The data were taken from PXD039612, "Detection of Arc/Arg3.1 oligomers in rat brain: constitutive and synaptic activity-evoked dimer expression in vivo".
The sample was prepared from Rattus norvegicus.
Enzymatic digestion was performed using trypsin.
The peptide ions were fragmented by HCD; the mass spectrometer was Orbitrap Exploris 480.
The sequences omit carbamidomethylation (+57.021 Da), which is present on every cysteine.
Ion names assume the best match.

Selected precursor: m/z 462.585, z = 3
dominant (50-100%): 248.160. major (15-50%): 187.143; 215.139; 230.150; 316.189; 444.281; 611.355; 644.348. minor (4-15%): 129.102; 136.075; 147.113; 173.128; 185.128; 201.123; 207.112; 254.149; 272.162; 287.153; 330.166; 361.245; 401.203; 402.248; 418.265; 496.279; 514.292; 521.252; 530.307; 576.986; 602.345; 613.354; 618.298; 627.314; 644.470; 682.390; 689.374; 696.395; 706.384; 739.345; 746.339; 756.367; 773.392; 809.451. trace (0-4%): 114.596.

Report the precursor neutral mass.
The neutral mass is 1384.733 Da, from (m/z − 1.00728) × 3.

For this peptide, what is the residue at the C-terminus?
It is arginine (R).

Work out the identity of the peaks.
b2 185.128; b3-H2O 254.149; b3 272.162; int SLE 330.166; int ASLE 401.203; y3 402.248; b5-H2O 496.279; b5 514.292; y4 530.307; b6 613.354; y5-NH3 627.314; y5 644.348; y6-NH3 756.367; y6 773.392

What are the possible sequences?
IASLEVENQNLR (0.99)